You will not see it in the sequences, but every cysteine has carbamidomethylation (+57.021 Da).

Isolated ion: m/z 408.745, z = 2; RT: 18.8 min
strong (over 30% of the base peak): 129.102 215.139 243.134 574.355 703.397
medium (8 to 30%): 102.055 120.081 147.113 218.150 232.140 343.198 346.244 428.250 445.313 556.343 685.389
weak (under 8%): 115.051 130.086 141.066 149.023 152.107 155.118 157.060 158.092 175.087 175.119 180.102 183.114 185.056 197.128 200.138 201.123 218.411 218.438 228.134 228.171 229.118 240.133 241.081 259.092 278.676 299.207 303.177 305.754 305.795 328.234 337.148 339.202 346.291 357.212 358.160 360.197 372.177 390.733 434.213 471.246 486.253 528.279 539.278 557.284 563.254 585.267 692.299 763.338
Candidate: LEEVKAK
ID confidence: 99%
Modifications: none | Elemental formula: C36H65N9O12 | Theoretical neutral mass: 815.4753 Da | Matched intensity: 84% | Backbone bonds with an ion: 6 of 6 | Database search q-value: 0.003 | Protein: Apolipoprotein A-I (APOA1, P02647) | Protein's organism: Homo sapiens | Observed mass: 815.475 Da | Cleavage: one end was not made by the enzyme | Order not shown by the fragments: none
Annotated peaks:
  147.113 y1
  218.150 y2
  346.244 y3
  445.313 y4
  574.355 y5
  703.397 y6
  243.134 b2
  372.177 b3
  471.246 b4
  129.102 y1-H2O
  130.086 y1-NH3
  200.138 y2-H2O
  201.123 y2-NH3
  328.234 y3-H2O
  556.343 y5-H2O
  278.676 y5-H2O^2
  685.389 y6-H2O
  343.198 y6-H2O^2
  215.139 a2
  228.171 VK internal
  229.118 EV internal
  241.081 EE-H2O internal
  259.092 EE internal
  299.207 VKA internal
  339.202 EVK-H2O internal
  357.212 EVK internal
  358.160 EEV internal
  428.250 EVKA internal
  486.253 EEVK internal
  102.055 immonium E

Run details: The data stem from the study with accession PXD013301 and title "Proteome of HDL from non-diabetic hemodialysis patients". The sample originates from Homo sapiens. The study characterises the protein composition of HDL particles isolated from plasma of non-diabetic hemodialysis patients and compares it with HDL from healthy potential kidney donors. Label-free quantification identifies HDL proteins that are more or less abundant in hemodialysis patients. Experimental condition: material: HDL from plasma; clinical group: hemodialysis, non-diabetic. The protein sample was treated with trypsin for digestion. Analysis was carried out on Q Exactive.